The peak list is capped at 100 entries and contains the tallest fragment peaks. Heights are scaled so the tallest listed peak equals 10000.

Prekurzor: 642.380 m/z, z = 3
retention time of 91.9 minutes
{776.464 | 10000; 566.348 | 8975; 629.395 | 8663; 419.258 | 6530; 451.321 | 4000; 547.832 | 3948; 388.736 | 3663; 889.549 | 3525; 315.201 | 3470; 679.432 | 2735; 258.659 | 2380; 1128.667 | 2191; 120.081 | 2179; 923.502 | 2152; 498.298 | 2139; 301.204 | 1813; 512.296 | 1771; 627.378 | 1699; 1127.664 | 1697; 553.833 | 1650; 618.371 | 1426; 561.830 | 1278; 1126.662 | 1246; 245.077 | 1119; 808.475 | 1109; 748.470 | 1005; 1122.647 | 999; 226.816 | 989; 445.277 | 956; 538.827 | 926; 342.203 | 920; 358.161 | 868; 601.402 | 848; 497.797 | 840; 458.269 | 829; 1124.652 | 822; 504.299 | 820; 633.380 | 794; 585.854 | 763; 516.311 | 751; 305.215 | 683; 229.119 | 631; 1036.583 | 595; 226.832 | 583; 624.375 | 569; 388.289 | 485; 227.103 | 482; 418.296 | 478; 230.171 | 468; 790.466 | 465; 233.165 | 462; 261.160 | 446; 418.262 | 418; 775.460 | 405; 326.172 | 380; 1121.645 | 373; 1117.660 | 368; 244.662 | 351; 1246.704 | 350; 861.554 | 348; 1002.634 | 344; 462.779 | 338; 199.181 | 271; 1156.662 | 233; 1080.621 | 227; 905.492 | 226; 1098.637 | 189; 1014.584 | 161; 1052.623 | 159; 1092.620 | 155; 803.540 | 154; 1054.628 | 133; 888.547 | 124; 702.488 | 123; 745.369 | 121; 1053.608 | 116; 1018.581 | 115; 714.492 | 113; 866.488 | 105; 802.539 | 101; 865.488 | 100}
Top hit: [TMTpro]-NPLFLLDEIDK[TMTpro]
Probability: 99%
PTMs: a TMTpro tag on the N-terminus and a TMTpro tag on K11
Monoisotopic mass: 1924.1167 Da
Backbone bonds with an ion: 10 of 10
Precursor neutral mass: 1924.118 Da
Order taken from the database: none
What each peak is:
y1	451.32
y2	566.35
y3	679.43
y4	808.48
y5	923.50
y6	1036.58
b1	419.26
b2	516.31
b3	629.40
b4	776.46
b5	889.55
b6	1002.63
b7	1117.66
b8	1246.70
y4-H2O	790.47
y5-H2O	905.49
y6-H2O	1018.58
b2-H2O	498.30
a3	601.40
a4	748.47
a5	861.55
LD internal	229.12
LF-CO internal	233.17
DE internal	245.08
LF internal	261.16
LLD internal	342.20
LDE internal	358.16
imm(F)	120.08
cleaved tag	305.22

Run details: The protein sample was treated with trypsin for digestion. Mass spectrometer used: Orbitrap Fusion Lumos.